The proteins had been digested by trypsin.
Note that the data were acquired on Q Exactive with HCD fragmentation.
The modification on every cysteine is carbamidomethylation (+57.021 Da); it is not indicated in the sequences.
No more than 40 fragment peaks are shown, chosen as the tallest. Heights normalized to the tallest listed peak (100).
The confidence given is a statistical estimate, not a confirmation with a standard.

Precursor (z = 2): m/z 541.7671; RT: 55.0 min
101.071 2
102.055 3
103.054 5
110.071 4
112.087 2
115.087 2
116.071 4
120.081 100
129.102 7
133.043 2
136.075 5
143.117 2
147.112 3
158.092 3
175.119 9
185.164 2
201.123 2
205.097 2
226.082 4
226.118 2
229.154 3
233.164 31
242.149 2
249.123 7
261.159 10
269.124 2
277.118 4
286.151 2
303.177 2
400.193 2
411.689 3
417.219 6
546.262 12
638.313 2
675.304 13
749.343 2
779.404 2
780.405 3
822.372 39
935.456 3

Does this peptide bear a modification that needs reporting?
Nope.

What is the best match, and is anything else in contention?
FLFEENQR
ID confidence: 99%

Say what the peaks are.
175.119 y1 +R | 303.177 y2 +Q | 417.219 y3 +N | 546.262 y4 +E | 675.304 y5 +E | 822.372 y6 +F | 411.689 y6^2 | 935.456 y7 +L | 261.159 b2 +FL | 158.092 y1-17 | 286.151 y2-17 | 400.193 y3-17 | 233.164 a2 | 249.123 internal FE-28 | 277.118 internal FE | 101.071 Imm-Q | 102.055 Imm-E | 112.087 Imm-R-17 | 120.081 Imm-F

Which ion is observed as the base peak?
m/z 120.081 represents Imm-F, namely the immonium ion of phenylalanine.

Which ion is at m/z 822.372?
m/z 822.372: y6, the last 6 residues (FEENQR), charge 1+.

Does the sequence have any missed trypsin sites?
None.